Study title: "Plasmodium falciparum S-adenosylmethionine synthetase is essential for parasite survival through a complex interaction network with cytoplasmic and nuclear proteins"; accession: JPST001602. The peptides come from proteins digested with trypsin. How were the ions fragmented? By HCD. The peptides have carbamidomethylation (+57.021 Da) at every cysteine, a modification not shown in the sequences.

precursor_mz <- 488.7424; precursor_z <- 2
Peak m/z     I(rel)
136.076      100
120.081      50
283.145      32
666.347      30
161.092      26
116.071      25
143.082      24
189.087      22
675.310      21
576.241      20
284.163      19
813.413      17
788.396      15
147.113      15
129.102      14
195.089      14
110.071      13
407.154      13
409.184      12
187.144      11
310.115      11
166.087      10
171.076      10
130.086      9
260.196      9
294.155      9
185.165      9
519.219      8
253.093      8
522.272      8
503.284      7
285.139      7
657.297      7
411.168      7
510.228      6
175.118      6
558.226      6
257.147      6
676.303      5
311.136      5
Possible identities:
1. YFYDQIK, probability 99%
Mods: none
Chemical formula: C48H65N9O13
Precursor error: +0.1 ppm
Bond coverage: 5 of 6
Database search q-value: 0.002
Residues whose order the peaks leave open: D4-Q5
Peak assignments:
147.113  y1
260.196  y2
503.284  y4
666.347  y5
813.413  y6
311.136  b2
129.102  y1-H2O
130.086  y1-NH3
283.145  a2
407.154  int(YDQ)
120.081  immonium F
136.076  immonium Y